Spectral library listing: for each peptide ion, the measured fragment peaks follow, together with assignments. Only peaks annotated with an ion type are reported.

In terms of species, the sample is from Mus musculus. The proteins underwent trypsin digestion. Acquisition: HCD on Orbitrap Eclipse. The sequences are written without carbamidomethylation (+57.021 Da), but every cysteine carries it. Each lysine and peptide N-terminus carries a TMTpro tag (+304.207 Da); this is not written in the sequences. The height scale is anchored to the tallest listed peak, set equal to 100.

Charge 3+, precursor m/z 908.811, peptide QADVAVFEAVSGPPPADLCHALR
'120.08': 23 <imm F>;
'247.14': 9 <VF internal>;
'277.12': 26 <FE internal>;
'433.27': 14 <b1>;
'496.30': 9 <y4>;
'526.77': 20 <y9++>;
'575.30': 36 <y10++>;
'619.34': 32 <b3>;
'623.82': 19 <y11++>;
'718.41': 36 <b4>;
'769.41': 40 <y6>;
'789.44': 100 <b5>;
'888.51': 97 <b6>;
'1035.58': 12 <b7>;
'1052.53': 41 <y9>;
'1149.58': 63 <y10>;
'1164.62': 21 <b8>;
'1229.61': 10 <y11-NH3>;
'1235.66': 28 <b9>;
'1246.64': 62 <y11>;
'1303.66': 47 <y12>;
'1334.73': 9 <b10>;
'1390.69': 67 <y13>;
'1489.76': 9 <y14>;
'1560.80': 12 <y15>
Posterior probability: 0.99

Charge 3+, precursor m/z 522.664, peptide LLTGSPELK
'199.11': 30 <PE-CO internal>;
'227.10': 40 <PE internal>;
'305.21': 9 <intact tag>;
'340.19': 6 <PEL internal>;
'386.75': 7 <y4-H2O++>;
'390.30': 9 <a1>;
'395.75': 39 <y4++>;
'418.30': 45 <b1>;
'451.32': 100 <y1>;
'531.38': 46 <b2>;
'564.40': 88 <y2>;
'614.42': 6 <b3-H2O>;
'632.43': 25 <b3>;
'671.44': 6 <b4-H2O>;
'675.44': 12 <y3-H2O>;
'689.45': 43 <b4>;
'693.45': 43 <y3>;
'748.49': 29 <a5>;
'758.47': 31 <b5-H2O>;
'776.48': 72 <b5>;
'790.50': 29 <y4>;
'974.58': 4 <a7>;
'1002.58': 14 <b7>
Posterior probability: 0.99

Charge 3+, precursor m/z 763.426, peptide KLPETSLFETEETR
'175.12': 13 <y1>;
'276.17': 27 <y2>;
'305.21': 11 <intact tag>;
'369.26': 22 <b1++>;
'425.80': 28 <b2++>;
'632.89': 20 <b6++>;
'635.30': 25 <y5>;
'689.43': 18 <b7++>;
'827.49': 15 <b9++>;
'911.41': 16 <y7>;
'1024.50': 10 <y8>;
'1111.53': 17 <y9>;
'1212.57': 29 <y10>;
'1438.67': 100 <y12>;
'1551.75': 34 <y13>
Posterior probability: 0.99

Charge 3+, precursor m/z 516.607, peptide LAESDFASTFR
'120.08': 84 <imm F>;
'158.09': 4 <y1-NH3>;
'175.12': 13 <y1>;
'201.09': 4 <AE internal>;
'203.07': 6 <SD internal>;
'305.16': 10 <y2-NH3>;
'305.21': 7 <intact tag>;
'322.19': 7 <y2>;
'390.30': 11 <a1>;
'406.21': 4 <y3-NH3>;
'418.30': 60 <b1>;
'423.24': 13 <y3>;
'461.34': 4 <a2>;
'489.34': 76 <b2>;
'492.26': 5 <y4-H2O>;
'493.24': 4 <y4-NH3>;
'510.27': 80 <y4>;
'563.29': 11 <y5-H2O>;
'581.30': 90 <y5>;
'590.38': 7 <a3>;
'618.38': 48 <b3>;
'687.40': 9 <b4-H2O>;
'705.41': 10 <b4>;
'710.36': 5 <y6-H2O>;
'728.37': 45 <y6>;
'802.43': 13 <b5-H2O>;
'820.44': 100 <b5>;
'843.40': 16 <y7>;
'912.42': 4 <y8-H2O>;
'930.43': 13 <y8>;
'967.51': 4 <b6>
Posterior probability: 0.99